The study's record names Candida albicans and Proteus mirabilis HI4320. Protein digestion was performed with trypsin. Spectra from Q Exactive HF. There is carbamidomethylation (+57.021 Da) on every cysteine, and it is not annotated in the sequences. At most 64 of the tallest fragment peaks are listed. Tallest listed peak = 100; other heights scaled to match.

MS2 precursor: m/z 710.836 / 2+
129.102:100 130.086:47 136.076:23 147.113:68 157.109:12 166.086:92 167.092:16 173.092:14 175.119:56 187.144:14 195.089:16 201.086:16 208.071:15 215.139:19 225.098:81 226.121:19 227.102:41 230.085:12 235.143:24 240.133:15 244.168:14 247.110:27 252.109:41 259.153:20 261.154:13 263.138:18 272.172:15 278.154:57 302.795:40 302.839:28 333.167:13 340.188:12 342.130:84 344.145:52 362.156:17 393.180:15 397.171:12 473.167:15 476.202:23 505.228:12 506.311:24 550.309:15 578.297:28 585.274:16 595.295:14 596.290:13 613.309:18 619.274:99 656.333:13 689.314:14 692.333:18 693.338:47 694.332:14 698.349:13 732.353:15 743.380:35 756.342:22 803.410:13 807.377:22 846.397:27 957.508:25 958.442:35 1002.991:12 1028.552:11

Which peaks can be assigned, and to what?
* 129.102 = y1-H2O
* 130.086 = y1-NH3
* 147.113 = y1
* 225.098 = b2
* 278.154 = y2
* 340.188 = int LPE
* 342.130 = int PED
* 344.145 = b3-H2O
* 362.156 = b3
* 393.180 = y3
* 473.167 = int PEDM
* 476.202 = b4
* 619.274 = y5
* 689.314 = b7
* 732.353 = y6
* 846.397 = y8

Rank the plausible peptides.
SHHNVGGLPEDMK
Conf.: 0.99
Alternative assignments: none close

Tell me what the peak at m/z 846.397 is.
The ion observed at m/z 846.397 is y8. It represents the last 8 residues (GGLPEDMK), charge 1+.

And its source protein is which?
GMP synthase [glutamine-hydrolyzing] (guaA, B4EY59, Proteus mirabilis), residues 357 to 369.